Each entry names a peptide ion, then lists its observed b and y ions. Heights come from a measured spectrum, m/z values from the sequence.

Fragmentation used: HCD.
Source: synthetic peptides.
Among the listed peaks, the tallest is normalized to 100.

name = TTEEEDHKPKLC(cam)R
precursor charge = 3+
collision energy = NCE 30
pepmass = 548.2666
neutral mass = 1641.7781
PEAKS
203.103	25 [b2]
469.771	27 [y7²⁺]
527.285	8 [y8²⁺]
591.806	9 [y9²⁺]
656.327	34 [y10²⁺]
673.381	17 [y5]
720.849	100 [y11²⁺]
771.372	25 [y12²⁺]
END

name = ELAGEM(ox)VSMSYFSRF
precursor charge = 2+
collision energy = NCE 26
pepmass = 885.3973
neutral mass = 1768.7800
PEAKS
243.134	21 [b2]
314.171	6 [b3]
322.187	8 [y2]
371.193	3 [b4]
409.219	23 [y3]
500.235	7 [b5]
556.288	29 [y4]
635.783	6 [y10²⁺]
647.271	7 [b6]
719.351	23 [y5]
728.815	2 [y12²⁺]
746.339	10 [b7]
764.334	17 [y13²⁺]
802.858	1 [b14²⁺]
806.383	42 [y6]
820.876	3 [y14²⁺]
833.371	3 [b8]
937.424	31 [y7]
964.411	2 [b9]
1024.456	100 [y8]
1051.443	1 [b10]
1123.524	37 [y9]
1214.507	1 [b11]
1270.559	25 [y10]
1399.602	6 [y11]
1456.624	22 [y12]
1527.661	12 [y13]
END

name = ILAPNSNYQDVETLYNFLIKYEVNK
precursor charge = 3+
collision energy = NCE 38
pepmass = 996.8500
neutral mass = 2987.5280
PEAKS
147.113	16 [y1]
227.175	100 [b2]
245.137	2 [y4²⁺]
261.156	47 [y2]
298.213	8 [b3]
360.224	19 [y3]
489.267	14 [y4]
652.330	40 [y5]
780.425	45 [y6]
893.509	23 [y7]
1006.593	13 [y8]
1116.532	5 [b10]
1153.662	8 [y9]
1267.704	13 [y10]
1430.768	8 [y11]
END

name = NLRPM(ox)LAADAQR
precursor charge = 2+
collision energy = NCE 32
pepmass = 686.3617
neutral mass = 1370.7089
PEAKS
175.119	28 [y1]
228.134	10 [b2]
371.207	2 [b6²⁺]
374.215	100 [y3]
384.235	29 [b3]
406.726	3 [b7²⁺]
442.245	1 [b8²⁺]
489.242	4 [y4]
494.748	9 [y9²⁺]
499.758	5 [b9²⁺]
560.279	4 [y5]
572.798	2 [y10²⁺]
628.324	1 [b5]
631.316	7 [y6]
741.408	3 [b6]
744.400	6 [y7]
812.445	4 [b7]
883.482	4 [b8]
988.488	18 [y9]
998.509	35 [b9]
1069.546	6 [b10]
1197.604	5 [b11]
END

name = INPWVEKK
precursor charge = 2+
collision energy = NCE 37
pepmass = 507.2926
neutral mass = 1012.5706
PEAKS
147.113	16 [y1]
228.134	38 [b2]
275.208	33 [y2]
345.203	1 [y5²⁺]
393.729	53 [y6²⁺]
404.250	20 [y3]
450.751	7 [y7²⁺]
503.319	46 [y4]
689.398	39 [y5]
786.451	100 [y6]
900.494	9 [y7]
END

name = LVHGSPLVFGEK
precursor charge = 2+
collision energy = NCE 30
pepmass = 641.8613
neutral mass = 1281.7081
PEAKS
147.113	5 [y1]
213.160	2 [b2]
276.155	2 [y2]
333.177	5 [y3]
350.219	13 [b3]
407.240	1 [b4]
480.245	10 [y4]
494.272	3 [b5]
535.785	100 [y10²⁺]
585.319	9 [y11²⁺]
591.325	3 [b6]
704.409	2 [b7]
789.451	12 [y7]
803.477	3 [b8]
876.483	8 [y8]
933.504	31 [y9]
950.546	1 [b9]
1007.567	1 [b10]
1070.563	9 [y10]
1136.610	1 [b11]
END

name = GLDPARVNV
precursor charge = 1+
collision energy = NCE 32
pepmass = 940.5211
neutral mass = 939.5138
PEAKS
286.140	1 [b3]
454.230	1 [b5]
487.299	1 [y4]
558.336	1 [y5]
610.331	3 [b6]
655.389	100 [y6]
770.416	1 [y7]
823.442	1 [b8]
END